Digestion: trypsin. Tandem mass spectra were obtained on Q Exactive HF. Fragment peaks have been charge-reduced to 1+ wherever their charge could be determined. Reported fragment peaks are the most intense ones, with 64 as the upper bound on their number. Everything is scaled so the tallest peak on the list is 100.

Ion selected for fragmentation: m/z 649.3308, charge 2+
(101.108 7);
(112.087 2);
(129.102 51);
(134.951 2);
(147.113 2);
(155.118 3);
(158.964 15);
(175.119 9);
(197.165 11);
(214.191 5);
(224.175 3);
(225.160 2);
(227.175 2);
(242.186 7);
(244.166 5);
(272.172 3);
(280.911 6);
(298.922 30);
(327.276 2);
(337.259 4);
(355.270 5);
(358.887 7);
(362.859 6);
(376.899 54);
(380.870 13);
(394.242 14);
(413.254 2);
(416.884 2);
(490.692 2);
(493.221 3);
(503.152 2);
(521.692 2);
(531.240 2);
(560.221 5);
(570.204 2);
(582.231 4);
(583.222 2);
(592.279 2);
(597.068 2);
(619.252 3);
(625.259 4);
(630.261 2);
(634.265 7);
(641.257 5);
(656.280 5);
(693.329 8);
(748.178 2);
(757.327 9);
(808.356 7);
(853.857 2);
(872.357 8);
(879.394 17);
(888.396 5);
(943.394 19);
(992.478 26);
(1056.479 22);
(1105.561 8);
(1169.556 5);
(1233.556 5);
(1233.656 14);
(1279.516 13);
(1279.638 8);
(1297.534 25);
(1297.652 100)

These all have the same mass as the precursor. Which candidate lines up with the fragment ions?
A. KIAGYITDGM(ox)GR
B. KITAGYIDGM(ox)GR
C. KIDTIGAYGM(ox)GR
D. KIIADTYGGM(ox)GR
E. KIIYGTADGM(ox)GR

D. Matched b and y ions by option: 5 for A, 4 for B, 4 for C, 10 for D and 6 for E.

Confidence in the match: confident, 99%
Peak annotations: 101.108 a(1), 112.087 R-NH3 immonium, 175.119 y(1), 214.191 a(2), 224.175 b(2)-H2O, 225.160 b(2)-NH3, 242.186 b(2), 327.276 a(3), 337.259 b(3)-H2O, 355.270 b(3), 493.221 y(5), 592.279 y(6)-CH4SO, 656.280 y(6), 693.329 y(7)-CH4SO, 757.327 y(7), 808.356 y(8)-CH4SO, 872.357 y(8), 879.394 y(9)-CH4SO, 943.394 y(9), 992.478 y(10)-CH4SO, 1056.479 y(10), 1105.561 y(11)-CH4SO, 1169.556 y(11), 1297.652 p